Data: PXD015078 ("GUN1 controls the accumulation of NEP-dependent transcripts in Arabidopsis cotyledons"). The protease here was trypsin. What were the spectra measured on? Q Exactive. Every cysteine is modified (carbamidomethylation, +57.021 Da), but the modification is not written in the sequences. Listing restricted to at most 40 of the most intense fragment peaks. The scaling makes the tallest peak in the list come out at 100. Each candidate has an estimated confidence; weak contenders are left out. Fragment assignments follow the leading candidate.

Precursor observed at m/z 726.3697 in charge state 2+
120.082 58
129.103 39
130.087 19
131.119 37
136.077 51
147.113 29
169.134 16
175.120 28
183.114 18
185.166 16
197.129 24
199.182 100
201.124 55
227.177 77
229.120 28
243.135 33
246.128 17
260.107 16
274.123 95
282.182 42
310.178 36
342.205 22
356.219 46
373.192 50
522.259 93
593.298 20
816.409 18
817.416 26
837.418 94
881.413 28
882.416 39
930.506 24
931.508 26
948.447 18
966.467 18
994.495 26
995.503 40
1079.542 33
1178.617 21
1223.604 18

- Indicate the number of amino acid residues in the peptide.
  Number of residues: 12.

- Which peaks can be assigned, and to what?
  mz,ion
120.082,F immonium
129.103,y1-H2O+
130.087,y1-NH3+
136.077,Y immonium
147.113,y1+
243.135,internal-IE
246.128,a2+
260.107,internal-CV
274.123,b2+
310.178,y2+
342.205,internal-VIE
373.192,b3+
522.259,y4+
593.298,y5+
837.418,y7+
948.447,y8-H2O+
966.467,y8+
1079.542,y9+
1178.617,y10+

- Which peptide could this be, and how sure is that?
  * LCVIEPFAPDYK (very high)

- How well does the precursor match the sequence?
  Computed m/z 726.3656, giving +5.7 ppm error.

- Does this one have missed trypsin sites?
  No.

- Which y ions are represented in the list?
  y1, y2, y4, y5, y7, y8, y9 and y10.